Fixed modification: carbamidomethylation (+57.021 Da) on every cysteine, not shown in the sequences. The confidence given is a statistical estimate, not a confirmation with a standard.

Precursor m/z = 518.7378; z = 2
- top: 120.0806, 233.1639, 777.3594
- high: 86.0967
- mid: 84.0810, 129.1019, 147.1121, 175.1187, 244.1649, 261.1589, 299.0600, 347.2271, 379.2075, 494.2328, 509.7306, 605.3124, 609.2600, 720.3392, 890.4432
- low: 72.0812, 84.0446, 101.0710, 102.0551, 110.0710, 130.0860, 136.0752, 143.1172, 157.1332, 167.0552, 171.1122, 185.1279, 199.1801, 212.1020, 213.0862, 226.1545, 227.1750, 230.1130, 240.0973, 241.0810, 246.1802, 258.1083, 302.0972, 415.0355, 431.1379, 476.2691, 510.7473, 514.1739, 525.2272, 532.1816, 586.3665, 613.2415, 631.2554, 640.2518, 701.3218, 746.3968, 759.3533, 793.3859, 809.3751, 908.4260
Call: QEGLDDGFR
Assignment confidence: 99%
PTMs: none
Molecular formula: C43H65N13O17
Calculated mass: 1035.4621 Da
Mass error: -1.1 ppm
Explained intensity: 38%
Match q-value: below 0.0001
Species: Nasonia vitripennis
Stretches of unproven order: Q1-E2, G3-L4, G7-F8
Fragment matches: imm F at 120.0806, imm L/I at 86.0967, y5+ at 609.2600, prec-H2O++ at 509.7306, y3+ at 379.2075, y1+ at 175.1187, y4+ at 494.2328, imm E-H2O at 84.0446, a1+ at 101.0710, b2-NH3+ at 241.0810, b2-H2O+ at 240.0973, imm E at 102.0551, a2+ at 230.1130, b6-H2O+ at 640.2518, b2+ at 258.1083, b5-H2O+ at 525.2272
Further peaks fit a co-eluting peptide: FLGDEETVK, 2+, precursor 519.26. Ions: y1+ at 147.1121, y2+ at 246.1802, b2+ at 261.1589, y3+ at 347.2271, y4+ at 476.2691, y5+ at 605.3124, y6+ at 720.3392, y7+ at 777.3594, y8+ at 890.4432

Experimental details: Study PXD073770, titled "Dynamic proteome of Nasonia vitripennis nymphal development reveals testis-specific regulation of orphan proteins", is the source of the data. The sample material stems from Nasonia vitripennis. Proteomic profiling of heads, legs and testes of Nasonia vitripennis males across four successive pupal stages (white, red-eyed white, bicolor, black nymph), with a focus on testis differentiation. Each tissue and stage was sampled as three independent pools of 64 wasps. The peptides come from proteins digested with trypsin. Spectra were acquired on Q Exactive HF.